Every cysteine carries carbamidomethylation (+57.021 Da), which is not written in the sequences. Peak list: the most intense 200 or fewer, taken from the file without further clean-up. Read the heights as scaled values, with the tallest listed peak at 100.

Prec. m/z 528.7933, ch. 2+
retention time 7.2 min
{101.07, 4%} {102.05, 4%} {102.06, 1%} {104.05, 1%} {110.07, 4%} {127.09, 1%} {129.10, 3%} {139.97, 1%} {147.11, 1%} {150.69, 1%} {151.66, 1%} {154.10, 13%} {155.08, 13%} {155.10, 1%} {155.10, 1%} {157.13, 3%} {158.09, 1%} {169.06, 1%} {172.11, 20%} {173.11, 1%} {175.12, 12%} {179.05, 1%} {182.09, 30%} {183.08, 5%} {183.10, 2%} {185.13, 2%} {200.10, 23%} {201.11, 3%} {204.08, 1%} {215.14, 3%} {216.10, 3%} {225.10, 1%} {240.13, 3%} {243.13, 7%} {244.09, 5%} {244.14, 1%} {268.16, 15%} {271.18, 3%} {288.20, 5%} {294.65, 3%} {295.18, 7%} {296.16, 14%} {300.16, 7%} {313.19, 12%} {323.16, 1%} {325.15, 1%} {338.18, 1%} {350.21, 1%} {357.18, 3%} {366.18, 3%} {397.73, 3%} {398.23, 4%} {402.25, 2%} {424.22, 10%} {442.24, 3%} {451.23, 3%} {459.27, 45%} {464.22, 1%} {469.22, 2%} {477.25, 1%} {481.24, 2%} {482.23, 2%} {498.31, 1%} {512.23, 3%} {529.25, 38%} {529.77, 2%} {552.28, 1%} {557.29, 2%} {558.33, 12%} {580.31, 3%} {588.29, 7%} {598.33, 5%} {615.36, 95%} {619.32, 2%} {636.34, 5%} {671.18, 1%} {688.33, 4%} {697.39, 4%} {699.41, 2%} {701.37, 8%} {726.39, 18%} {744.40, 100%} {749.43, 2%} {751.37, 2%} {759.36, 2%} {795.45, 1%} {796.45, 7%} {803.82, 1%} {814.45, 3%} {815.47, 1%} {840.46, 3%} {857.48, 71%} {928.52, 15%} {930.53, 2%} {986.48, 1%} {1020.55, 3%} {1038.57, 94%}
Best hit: QAIEGVGNLR - 0.99
Modified residues: none
Formula: C44H77N15O15
Calculated monoisotopic mass: 1055.5724 Da
Explained intensity: 65%
Cleavages seen: 9 of 9
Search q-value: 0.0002
Assigned peaks: 175.12: y1, 288.20: y2, 402.25: y3, 459.27: y4, 558.33: y5, 615.36: y6, 744.40: y7, 857.48: y8, 928.52: y9, 200.10: b2, 313.19: b3, 158.09: y1-17, 271.18: y2-17, 442.24: y4-17, 598.33: y6-17, 726.39: y7-18, 840.46: y8-17, 182.09: b2-18, 183.08: b2-17, 295.18: b3-18, 296.16: b3-17, 424.22: b4-18, 481.24: b5-18, 580.31: b6-18, 751.37: b8-18, 101.07: a1, 172.11: a2, 157.13: internal AI-28, 185.13: internal AI, 215.14: internal IE-28, 243.13: internal IE, 300.16: internal IEG, 102.05: Imm-E, 173.11: a2 iso1, 183.10: b2-18 iso1, 201.11: b2 iso1, 244.14: internal IE iso1

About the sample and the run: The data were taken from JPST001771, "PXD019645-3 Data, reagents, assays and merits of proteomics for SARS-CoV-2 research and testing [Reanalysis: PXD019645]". The sample: material: cells. The proteins underwent trypsin digestion. MS instrument: Orbitrap Fusion Lumos.